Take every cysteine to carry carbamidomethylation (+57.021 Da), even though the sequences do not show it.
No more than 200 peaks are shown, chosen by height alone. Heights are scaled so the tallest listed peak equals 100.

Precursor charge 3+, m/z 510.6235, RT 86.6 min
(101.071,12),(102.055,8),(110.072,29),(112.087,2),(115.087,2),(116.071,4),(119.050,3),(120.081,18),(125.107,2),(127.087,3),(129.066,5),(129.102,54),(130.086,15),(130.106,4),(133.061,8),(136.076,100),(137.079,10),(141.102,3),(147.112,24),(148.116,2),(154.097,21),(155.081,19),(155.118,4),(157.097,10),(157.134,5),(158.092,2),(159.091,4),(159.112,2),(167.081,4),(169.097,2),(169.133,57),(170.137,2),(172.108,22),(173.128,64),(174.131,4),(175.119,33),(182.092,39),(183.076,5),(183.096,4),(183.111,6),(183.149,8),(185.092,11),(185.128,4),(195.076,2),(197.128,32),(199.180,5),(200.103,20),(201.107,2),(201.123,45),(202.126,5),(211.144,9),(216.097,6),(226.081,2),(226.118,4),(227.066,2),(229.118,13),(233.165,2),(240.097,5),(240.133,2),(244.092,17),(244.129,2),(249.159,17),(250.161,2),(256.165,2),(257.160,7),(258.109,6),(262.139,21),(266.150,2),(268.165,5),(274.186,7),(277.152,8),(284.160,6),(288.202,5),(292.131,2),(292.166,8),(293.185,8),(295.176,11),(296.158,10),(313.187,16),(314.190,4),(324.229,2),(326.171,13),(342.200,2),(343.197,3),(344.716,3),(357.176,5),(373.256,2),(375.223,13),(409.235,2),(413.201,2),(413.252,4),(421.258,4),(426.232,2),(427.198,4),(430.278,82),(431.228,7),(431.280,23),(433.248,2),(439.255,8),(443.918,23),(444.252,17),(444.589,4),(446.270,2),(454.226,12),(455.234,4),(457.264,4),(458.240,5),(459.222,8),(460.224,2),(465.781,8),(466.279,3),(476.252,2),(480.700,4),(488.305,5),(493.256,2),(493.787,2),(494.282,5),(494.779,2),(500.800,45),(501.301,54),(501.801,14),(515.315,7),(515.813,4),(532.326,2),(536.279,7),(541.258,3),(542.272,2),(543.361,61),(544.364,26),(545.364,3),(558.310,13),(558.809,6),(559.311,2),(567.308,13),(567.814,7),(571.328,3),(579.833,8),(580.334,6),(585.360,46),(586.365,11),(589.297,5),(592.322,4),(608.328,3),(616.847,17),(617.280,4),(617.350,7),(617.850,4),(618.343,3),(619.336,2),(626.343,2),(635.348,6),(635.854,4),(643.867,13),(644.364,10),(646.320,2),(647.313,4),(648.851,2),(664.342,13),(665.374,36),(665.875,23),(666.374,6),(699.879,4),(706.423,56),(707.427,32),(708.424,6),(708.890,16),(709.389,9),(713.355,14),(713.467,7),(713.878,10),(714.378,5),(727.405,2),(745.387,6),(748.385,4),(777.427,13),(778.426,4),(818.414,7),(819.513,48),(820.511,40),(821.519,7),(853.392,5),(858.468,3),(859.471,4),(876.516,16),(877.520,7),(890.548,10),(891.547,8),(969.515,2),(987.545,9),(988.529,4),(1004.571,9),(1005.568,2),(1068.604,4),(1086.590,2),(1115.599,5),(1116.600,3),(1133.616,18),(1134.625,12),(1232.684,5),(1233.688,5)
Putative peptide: ISPVEQYKPLLDK
Confidence: 99%
Lower-ranked matches: nothing close
PTMs: none
Precursor error: -0.9 ppm
Share of listed intensity explained: 38%
Cleavages seen: 11 of 12
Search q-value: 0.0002
Precursor neutral mass: 1528.849 Da
Peak identities: 101.071: Q immonium | 102.055: E immonium | 129.102: y1-H2O | 130.086: y1-NH3 | 130.106: y1-H2O+i | 136.076: Y immonium | 137.079: Y immonium+i | 147.112: y1 | 148.116: y1+i | 173.128: a2 | 174.131: a2+i | 183.111: b2-H2O | 201.123: b2 | 202.126: b2+i | 244.129: y2-H2O | 262.139: y2 | 266.150: int. SPV-H2O | 284.160: int. SPV | 293.185: y5²⁺ | 324.229: int. PLL | 326.171: int. PVE | 342.200: int. LLD | 357.176: int. VEQ | 375.223: y3 | 413.201: int. SPVE | 439.255: int. PLLD | 443.918: y11³⁺ | 444.252: y11³⁺+i | 444.589: y11³⁺+2i | 454.226: int. PVEQ | 455.234: int. PVEQ+i | 488.305: y4 | 493.787: y8-H2O²⁺ | 494.282: y8-NH3²⁺ | 494.779: y8-NH3²⁺+i | 558.310: y9-H2O²⁺ | 558.809: y9-H2O²⁺+i | 559.311: y9-H2O²⁺+2i | 567.308: y9²⁺ | 567.814: y9²⁺+i | 585.360: y5 | 586.365: y5+i | 608.328: y10-NH3²⁺ | 616.847: y10²⁺ | 617.350: y10²⁺+i | 617.850: y10²⁺+2i | 665.374: y11²⁺ | 665.875: y11²⁺+i | 666.374: y11²⁺+2i | 699.879: y12-H2O²⁺ | 708.890: y12²⁺ | 709.389: y12²⁺+i | 745.387: int. PVEQYK | 876.516: y7 | 877.520: y7+i | 987.545: y8-NH3 | 1004.571: y8 | 1005.568: y8+i | 1115.599: y9-H2O | 1116.600: y9-H2O+i | 1133.616: y9 | 1134.625: y9+i | 1232.684: y10 | 1233.688: y10+i

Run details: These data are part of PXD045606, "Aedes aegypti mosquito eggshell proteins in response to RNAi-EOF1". Species of origin: Aedes aegypti aegypti. Aedes aegypti females were injected with dsRNA against eggshell organizing factor 1 (EOF1) or a firefly luciferase control, then blood fed. Eggshells from mature follicles were isolated and their proteins compared by proteomics to find proteins changed by EOF1 knockdown. Recorded for this sample: material: eggshell from mature ovarian follicles; extract: 6 M guanidine hydrochloride extraction, gel band; time: 4 days after blood meal. Enzyme: trypsin. Source instrument: Q Exactive Plus.